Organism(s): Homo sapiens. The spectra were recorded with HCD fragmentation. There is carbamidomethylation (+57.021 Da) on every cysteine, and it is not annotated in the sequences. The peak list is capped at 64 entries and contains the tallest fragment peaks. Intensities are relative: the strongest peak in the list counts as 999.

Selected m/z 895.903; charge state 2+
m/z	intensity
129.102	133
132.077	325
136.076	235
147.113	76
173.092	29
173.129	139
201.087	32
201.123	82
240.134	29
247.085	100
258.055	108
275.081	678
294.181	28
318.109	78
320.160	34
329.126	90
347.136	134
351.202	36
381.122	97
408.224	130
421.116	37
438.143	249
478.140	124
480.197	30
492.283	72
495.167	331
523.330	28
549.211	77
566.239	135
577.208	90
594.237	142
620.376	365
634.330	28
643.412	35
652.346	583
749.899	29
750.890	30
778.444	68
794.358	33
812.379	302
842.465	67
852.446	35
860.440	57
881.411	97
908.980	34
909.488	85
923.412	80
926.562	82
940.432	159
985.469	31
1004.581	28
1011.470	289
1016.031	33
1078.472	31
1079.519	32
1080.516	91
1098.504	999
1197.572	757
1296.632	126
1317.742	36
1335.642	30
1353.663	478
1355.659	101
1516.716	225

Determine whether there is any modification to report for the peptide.
No modification to report.

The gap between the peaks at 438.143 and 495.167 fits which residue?
gap=57.024; residue=glycine (G); residue mass=57.021

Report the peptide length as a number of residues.
16 residues in total.

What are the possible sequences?
NCYGVVSAQCPFGGFK
Est. probability: 99%

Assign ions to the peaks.
y1: 147.113
y2: 294.181
y3: 351.202
y4: 408.224
y6: 652.346
y7: 812.379
y8: 940.432
y9: 1011.470
y10: 1098.504
y11: 1197.572
y12: 1296.632
y13: 1353.663
y14: 1516.716
b2: 275.081
b3: 438.143
b4: 495.167
b5: 594.237
y1-H2O: 129.102
y8-NH3: 923.412
y13-H2O: 1335.642
b2-NH3: 258.055
b3-NH3: 421.116
b4-NH3: 478.140
b5-NH3: 577.208
a2: 247.085
a5: 566.239
YGV internal: 320.160
CYG internal: 381.122
Y immonium: 136.076

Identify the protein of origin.
Aldehyde dehydrogenase 1A1 (ALDH1A1, P00352), residues 455 to 470.

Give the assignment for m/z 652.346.
The identity of the m/z 652.346 peak is y6: the last 6 residues (PFGGFK), charge 1+.